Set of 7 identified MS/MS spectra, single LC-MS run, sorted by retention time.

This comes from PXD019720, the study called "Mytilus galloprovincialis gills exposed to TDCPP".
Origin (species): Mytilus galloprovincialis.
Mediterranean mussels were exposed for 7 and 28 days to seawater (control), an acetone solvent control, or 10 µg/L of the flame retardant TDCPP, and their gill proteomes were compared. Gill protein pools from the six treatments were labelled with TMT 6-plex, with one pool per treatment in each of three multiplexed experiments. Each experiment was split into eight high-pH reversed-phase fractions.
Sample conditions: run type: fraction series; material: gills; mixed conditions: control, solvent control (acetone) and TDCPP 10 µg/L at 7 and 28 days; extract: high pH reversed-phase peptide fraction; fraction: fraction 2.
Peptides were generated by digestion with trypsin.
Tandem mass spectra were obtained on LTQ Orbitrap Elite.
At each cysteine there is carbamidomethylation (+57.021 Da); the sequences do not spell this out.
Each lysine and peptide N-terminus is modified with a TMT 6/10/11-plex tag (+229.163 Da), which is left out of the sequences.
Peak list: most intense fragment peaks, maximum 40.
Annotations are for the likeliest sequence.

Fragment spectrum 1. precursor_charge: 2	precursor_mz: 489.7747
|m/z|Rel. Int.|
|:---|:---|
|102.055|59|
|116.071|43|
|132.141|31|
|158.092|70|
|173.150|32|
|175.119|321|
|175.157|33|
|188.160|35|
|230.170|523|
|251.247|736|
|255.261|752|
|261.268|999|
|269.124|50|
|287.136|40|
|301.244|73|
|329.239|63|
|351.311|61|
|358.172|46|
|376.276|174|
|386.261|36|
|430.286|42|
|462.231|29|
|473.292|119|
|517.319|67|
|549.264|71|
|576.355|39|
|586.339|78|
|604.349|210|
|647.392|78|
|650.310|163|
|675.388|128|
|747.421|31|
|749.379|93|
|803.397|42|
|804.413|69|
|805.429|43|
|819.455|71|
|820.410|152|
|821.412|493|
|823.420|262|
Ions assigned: y1 +R (175.119) | y4 +SAE (462.231) | y5 +S (549.264) | y6 +T (650.310) | b1 +V (329.239) | b2 +T (430.286) | b3 +S (517.319) | b4 +S (604.349) | b5 +A (675.388) | y1-NH3 (158.092) | y2-NH3 (287.136) | y3-NH3 (358.172) | b4-H2O (586.339) | a1 (301.244) | a4 (576.355) | a5 (647.392) | immonium E (102.055) | whole tag (230.170)
Putative IDs:
1) VTSSAER 0.99
Stretches of unproven order: none

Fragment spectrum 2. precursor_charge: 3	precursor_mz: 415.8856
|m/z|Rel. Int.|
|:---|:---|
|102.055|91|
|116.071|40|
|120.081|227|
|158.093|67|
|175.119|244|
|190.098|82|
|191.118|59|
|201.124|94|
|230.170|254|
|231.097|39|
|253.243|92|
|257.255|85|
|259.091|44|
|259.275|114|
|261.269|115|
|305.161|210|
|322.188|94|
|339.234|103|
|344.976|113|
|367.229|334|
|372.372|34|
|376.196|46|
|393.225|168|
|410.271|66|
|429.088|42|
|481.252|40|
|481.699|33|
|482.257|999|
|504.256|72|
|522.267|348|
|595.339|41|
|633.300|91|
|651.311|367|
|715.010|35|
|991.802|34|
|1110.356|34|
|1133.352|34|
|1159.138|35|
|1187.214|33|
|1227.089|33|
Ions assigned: y1 +R (175.119) | y2 +F (322.188) | y3 +A (393.225) | y4 +E (522.267) | y5 +E (651.311) | b1 +H (367.229) | b2 +D (482.257) | b3 +I (595.339) | y1-NH3 (158.093) | y2-NH3 (305.161) | y3-NH3 (376.196) | y4-H2O (504.256) | y5-H2O (633.300) | a1 (339.234) | int EE-CO (231.097) | int EE (259.091) | immonium E (102.055) | immonium F (120.081) | whole tag (230.170)
Putative IDs:
1) HDIEEAFR 0.99
Stretches of unproven order: none

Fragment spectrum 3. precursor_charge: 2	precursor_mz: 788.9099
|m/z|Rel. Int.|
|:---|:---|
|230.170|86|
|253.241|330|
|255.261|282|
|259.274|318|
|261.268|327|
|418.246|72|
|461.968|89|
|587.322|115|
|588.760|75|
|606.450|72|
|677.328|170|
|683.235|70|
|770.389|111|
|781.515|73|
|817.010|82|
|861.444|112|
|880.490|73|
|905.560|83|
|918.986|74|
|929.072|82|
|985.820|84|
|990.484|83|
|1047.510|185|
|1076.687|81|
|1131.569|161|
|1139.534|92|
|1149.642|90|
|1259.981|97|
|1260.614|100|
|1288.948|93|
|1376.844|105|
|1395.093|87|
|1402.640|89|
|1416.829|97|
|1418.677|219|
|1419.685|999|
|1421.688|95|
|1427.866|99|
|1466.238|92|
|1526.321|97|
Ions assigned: y6 (587.322) | y12 (1131.569) | y13 +E (1260.614) | b5 (677.328) | b7 +IA (861.444) | b8 +E (990.484) | b9 +G (1047.510) | a2 (418.246) | whole tag (230.170)
Putative IDs:
1) SEGSSIAEGIGQGR 0.90
Stretches of unproven order: G3-S5, I6-A7, I10-R14

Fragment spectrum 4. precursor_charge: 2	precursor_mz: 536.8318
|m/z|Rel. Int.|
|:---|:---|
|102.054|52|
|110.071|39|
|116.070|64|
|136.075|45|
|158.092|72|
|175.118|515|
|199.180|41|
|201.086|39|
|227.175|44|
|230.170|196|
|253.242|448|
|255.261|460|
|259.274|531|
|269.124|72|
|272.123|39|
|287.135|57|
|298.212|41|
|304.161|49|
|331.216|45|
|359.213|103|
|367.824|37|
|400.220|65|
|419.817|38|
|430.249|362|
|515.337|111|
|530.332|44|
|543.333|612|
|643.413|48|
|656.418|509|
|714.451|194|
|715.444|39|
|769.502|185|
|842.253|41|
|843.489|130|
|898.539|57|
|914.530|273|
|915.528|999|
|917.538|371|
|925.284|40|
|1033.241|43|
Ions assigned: y1 +R (175.118) | y2 +E (304.161) | y4 +LL (530.332) | y5 +I (643.413) | y6 +A (714.451) | b1 +E (359.213) | b2 +A (430.249) | b3 +I (543.333) | b4 +L (656.418) | b5 +L (769.502) | b6 +E (898.539) | y1-NH3 (158.092) | y2-NH3 (287.135) | y3-NH3 (400.220) | a1 (331.216) | a3 (515.337) | int IL-CO (199.180) | int IL (227.175) | int AIL (298.212) | immonium E (102.054) | whole tag (230.170)
Putative IDs:
1) EAILLER 0.98
Stretches of unproven order: none

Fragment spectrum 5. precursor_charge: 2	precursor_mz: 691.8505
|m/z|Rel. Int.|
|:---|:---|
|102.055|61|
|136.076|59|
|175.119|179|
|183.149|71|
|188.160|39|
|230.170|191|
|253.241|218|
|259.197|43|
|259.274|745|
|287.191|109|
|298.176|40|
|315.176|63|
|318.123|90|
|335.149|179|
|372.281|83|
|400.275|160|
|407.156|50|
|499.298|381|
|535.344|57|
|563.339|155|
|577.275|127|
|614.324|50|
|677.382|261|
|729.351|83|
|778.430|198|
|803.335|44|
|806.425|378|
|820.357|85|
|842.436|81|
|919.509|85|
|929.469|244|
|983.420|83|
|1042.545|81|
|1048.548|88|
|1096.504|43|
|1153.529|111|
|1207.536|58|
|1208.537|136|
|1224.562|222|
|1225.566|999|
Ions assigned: y1 +R (175.119) | y2 +C (335.149) | y4 +LE (577.275) | y6 +NE (820.357) | y7 +Y (983.420) | y8 +L (1096.504) | b1 +G (287.191) | b2 +L (400.275) | b3 +Y (563.339) | b4 +N (677.382) | b5 +E (806.425) | b6 +L (919.509) | b7 +E (1048.548) | y2-NH3 (318.123) | y6-NH3 (803.335) | a1 (259.197) | a2 (372.281) | a3 (535.344) | a5 (778.430) | int YNE (407.156) | immonium E (102.055) | immonium Y (136.076) | whole tag (230.170)
Putative IDs:
1) GLYNELECR 0.99
Stretches of unproven order: none

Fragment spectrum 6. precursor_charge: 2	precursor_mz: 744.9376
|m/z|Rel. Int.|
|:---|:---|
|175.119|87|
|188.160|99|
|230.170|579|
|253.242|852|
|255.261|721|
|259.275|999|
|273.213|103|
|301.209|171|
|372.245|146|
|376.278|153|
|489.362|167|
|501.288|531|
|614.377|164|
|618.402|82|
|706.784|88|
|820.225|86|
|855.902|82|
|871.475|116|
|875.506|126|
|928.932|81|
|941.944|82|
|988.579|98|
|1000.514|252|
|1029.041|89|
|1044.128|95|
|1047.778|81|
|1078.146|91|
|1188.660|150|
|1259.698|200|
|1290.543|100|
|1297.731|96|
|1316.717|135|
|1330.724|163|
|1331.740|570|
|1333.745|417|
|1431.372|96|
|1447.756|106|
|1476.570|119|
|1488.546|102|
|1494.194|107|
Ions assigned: y1 +K (376.278) | y2 +L (489.362) | y3 +E (618.402) | y5 +EQ (875.506) | y6 +I (988.579) | y8 +AE (1188.660) | b1 +A (301.209) | b2 +A (372.245) | b3 +E (501.288) | b4 +I (614.377) | b6 +EQ (871.475) | b7 +E (1000.514) | a1 (273.213) | whole tag (230.170)
Putative IDs:
1) AAEIEQELK 0.99
Stretches of unproven order: E5-Q6

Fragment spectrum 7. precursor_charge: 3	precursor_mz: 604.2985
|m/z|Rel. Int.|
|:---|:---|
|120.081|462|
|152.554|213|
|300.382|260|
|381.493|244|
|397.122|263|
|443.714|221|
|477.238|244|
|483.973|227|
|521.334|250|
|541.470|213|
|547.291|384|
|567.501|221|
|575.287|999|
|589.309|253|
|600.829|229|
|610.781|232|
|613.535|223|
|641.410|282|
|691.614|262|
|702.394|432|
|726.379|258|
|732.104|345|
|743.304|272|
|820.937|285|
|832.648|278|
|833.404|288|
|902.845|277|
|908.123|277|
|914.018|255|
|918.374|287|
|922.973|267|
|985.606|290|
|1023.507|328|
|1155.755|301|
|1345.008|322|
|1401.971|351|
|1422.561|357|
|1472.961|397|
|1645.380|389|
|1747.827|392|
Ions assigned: y4 (589.309) | y5 +L (702.394) | b3 +ESE (575.287) | b5-NH3 (833.404) | a3 (547.291) | immonium F (120.081)
Putative IDs:
1) ESEFQSGDLWEVR 0.90
Stretches of unproven order: E1-E3, F4-D8, W10-R13